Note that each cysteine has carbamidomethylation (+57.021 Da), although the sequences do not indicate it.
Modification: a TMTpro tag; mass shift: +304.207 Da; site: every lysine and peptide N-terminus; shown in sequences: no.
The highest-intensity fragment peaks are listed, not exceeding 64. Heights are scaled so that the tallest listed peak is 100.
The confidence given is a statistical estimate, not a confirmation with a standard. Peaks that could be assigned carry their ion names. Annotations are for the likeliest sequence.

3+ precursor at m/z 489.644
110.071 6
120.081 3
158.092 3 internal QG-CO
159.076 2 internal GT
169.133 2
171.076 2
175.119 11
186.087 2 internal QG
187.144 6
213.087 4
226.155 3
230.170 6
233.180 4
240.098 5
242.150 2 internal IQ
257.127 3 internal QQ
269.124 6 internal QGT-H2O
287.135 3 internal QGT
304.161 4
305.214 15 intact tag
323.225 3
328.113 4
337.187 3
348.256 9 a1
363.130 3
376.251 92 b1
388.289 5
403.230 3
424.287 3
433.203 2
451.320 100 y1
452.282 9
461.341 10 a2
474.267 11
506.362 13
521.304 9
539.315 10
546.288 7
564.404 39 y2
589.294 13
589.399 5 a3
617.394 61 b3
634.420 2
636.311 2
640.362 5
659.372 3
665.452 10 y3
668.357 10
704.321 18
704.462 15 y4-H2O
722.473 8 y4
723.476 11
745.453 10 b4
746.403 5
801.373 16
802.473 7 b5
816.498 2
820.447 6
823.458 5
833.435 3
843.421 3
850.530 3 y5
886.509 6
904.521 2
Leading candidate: AIQQGTIK
ID confidence: confident, 99%
Modifications: only the fixed ones | Bonds covered: 6 of 7 | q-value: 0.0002 | Species: Rattus norvegicus | Measured neutral mass: 1465.910 Da | Order not fixed by the main ion series: I2-Q3

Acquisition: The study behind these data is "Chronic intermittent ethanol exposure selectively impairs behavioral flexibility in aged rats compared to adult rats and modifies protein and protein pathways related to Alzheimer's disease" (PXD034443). Sample species: Rattus norvegicus. Conditions of this sample: material: hippocampus; time: aged (70 weeks old at start); tmt mix: ethanol gavage and water gavage rats; fraction: 10. Protease for the digest: trypsin. Acquired on Q Exactive HF.